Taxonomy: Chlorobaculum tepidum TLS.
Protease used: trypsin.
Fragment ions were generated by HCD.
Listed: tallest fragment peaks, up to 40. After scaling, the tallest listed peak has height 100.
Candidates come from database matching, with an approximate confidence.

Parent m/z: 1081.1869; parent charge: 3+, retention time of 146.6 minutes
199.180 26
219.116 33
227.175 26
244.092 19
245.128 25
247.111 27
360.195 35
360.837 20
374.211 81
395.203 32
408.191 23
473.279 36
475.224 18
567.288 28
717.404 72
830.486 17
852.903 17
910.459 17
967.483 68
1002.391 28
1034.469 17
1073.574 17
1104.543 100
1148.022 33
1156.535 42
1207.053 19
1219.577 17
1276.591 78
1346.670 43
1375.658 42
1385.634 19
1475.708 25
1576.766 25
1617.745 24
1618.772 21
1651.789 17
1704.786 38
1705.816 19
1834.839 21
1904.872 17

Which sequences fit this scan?
LLM[Oxidation]VLDQTPFYAESGGQVGDHGTLETAGYR (confidence 99%)

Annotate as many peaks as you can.
- y10, 1104.543
- b3, 374.211
- y12, 1276.591
- y9, 967.483
- y22²⁺, 1156.535
- y13, 1375.658
- y17, 1704.786
- b4, 473.279
- internal LM[Oxidation]V, 360.195
- internal M[Oxidation]V-CO, 219.116
- y22-NH3²⁺, 1148.022
- y3, 395.203
- y5, 567.288
- internal M[Oxidation]V, 247.111
- a2, 199.180
- b2, 227.175
- internal PF, 245.128
- internal PFY, 408.191
- internal DQ, 244.092
- y23²⁺, 1207.053
- internal M[Oxidation]VLD, 475.224
- y11, 1219.577
- y17²⁺, 852.903
- y19, 1904.872
- y8, 910.459
- y20²⁺, 1034.469
Likely co-fragmented peptide: SVSVTLTESDANELPAFIGGR/2 at m/z 1082.05, with y7 717.404, y8 830.486, y10 1073.574, y13 1346.670, y14 1475.708, y15 1576.766